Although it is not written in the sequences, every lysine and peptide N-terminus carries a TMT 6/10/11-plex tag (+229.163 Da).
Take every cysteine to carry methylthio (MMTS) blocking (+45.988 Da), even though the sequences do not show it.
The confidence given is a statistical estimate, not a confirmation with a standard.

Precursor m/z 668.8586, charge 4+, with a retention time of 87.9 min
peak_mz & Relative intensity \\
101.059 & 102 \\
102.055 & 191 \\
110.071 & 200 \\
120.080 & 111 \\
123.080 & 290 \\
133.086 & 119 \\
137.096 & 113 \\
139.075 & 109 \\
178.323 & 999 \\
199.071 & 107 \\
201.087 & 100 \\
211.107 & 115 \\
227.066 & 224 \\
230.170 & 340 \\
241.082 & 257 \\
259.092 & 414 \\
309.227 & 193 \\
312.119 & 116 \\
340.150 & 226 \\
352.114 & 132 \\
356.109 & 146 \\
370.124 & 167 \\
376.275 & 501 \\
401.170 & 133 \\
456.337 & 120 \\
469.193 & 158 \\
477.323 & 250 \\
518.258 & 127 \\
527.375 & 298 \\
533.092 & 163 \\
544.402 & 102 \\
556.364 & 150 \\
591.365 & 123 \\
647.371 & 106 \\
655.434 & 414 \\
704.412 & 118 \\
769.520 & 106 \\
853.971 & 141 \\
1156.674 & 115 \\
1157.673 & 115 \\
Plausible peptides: {"ILAQITGTEHLTESENDNTK": "90%"}
Mods: only the fixed ones | Chemical formula: C108[13C]8H192N28[15N]2O41 | Intensity explained: 35% | Bond coverage: 8 of 19 | Source protein: PDZ and LIM domain protein 5 (Pdlim5, Q8CI51) | Species: Mus musculus | Observed mass: 2671.405 Da | Residues the ladder does not order: I1-L2, I5-E9, L11-D17
Identified fragments: y1 at 376.275, y2 at 477.323, y3 at 591.365, b2 at 456.337, b3 at 527.375, b4 at 655.434, b9 at 1156.674, b10^2 at 647.371, imm. E at 102.055, imm. H at 110.071, cleaved tag at 230.170, b9 M+1 at 1157.673

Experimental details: Biological source: Mus musculus. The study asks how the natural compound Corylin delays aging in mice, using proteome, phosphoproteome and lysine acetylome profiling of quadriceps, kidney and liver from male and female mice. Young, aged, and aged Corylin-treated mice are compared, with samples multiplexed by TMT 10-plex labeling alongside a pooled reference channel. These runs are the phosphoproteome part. Experimental condition: strain: C57BL/6J; material: quadriceps muscle; extract: TiO2 phosphopeptide enrichment (acetyl-lysine flow-through); sex: female; mixed groups: young, aged, aged + Corylin, pooled reference. Proteolytic enzyme: trypsin. Recorded on Orbitrap Fusion Lumos.